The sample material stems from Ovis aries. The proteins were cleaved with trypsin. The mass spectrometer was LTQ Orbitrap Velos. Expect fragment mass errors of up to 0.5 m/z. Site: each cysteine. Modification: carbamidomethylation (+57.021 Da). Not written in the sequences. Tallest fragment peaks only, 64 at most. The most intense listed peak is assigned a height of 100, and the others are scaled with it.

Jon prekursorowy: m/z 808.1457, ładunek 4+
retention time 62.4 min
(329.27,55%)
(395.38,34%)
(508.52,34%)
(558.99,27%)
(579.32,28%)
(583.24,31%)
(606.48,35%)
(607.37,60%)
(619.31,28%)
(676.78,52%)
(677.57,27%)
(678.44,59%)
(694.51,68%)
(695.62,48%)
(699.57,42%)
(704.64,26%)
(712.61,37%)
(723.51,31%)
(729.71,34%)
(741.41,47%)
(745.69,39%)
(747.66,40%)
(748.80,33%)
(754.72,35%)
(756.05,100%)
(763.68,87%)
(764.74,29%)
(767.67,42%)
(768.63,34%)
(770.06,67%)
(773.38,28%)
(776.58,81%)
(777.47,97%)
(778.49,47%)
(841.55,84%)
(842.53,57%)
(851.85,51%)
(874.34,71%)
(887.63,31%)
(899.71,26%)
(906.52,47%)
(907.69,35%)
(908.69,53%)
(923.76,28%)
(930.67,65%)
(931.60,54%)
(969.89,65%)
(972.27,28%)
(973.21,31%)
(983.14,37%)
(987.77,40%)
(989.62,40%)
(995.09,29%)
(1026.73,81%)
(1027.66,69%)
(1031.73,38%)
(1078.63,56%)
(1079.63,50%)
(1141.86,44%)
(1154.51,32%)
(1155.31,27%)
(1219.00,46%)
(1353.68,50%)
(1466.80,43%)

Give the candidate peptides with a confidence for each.
  QQTEHAVEGDCDIHVLKQDGQFSVLFTK (prob. 99%)

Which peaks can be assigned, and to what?
y3 395.38
y4 508.52
y15^3 583.24
y5 607.37
y6 694.51
y18^3 712.61
b20^3 754.72
y20^3 770.06
y7 841.55
y7 iso1 842.53
y15^2 874.34
b8 923.76
y16^2 930.67
y8 969.89
b17-H2O^2 972.27
b26^3 995.09
y9 1026.73
y10 1141.86
y20^2 1154.51
y21^2 1219.00

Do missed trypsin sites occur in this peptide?
1: after K17.